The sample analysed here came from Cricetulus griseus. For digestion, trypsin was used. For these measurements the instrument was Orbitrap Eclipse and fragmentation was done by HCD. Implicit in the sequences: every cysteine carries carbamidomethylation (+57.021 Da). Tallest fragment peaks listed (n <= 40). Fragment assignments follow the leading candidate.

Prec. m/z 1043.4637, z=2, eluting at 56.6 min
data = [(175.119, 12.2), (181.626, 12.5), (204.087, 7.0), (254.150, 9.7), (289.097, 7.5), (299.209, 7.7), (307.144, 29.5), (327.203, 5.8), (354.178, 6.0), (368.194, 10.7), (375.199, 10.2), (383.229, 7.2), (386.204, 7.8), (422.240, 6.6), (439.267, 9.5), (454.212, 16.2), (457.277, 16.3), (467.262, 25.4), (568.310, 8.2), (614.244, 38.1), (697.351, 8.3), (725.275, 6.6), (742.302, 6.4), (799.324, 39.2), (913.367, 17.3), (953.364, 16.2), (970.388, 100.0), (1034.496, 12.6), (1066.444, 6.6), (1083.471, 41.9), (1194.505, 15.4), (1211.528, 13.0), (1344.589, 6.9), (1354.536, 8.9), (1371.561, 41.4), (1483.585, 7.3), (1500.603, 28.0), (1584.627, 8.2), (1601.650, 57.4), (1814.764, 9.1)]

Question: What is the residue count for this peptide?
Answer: Peptide length = 19 residues.

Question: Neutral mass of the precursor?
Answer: Using (m/z − 1.00728) × 2, the mass is 2084.913 Da.

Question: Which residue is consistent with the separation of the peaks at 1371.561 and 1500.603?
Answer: Gap of 129.042 observed, consistent with residue mass 129.043 for glutamate (E).

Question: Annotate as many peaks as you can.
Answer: {"307.144": "y2 +CK", "454.212": "y3 +F", "614.244": "y4 +C", "742.302": "y5 +Q", "799.324": "y6 +G", "913.367": "y7 +N", "970.388": "y8 +G", "1083.471": "y9 +L", "1211.528": "y10 +Q", "1371.561": "y11 +C", "1500.603": "y12 +E", "1601.650": "y13 +T", "1814.764": "y16 +GGV", "386.204": "b5", "725.275": "y5-NH3", "953.364": "y8-NH3", "1066.444": "y9-NH3", "1194.505": "y10-NH3", "1354.536": "y11-NH3", "1483.585": "y12-NH3", "1584.627": "y13-NH3", "254.150": "b3-H2O", "368.194": "b5-H2O", "467.262": "b6-H2O", "568.310": "b7-H2O", "697.351": "b8-H2O", "289.097": "internal-CQ", "327.203": "internal-LGGV"}

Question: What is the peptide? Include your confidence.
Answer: GTLGGVTECQLGNGQCFCK [secure]

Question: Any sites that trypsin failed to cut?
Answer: Zero missed sites.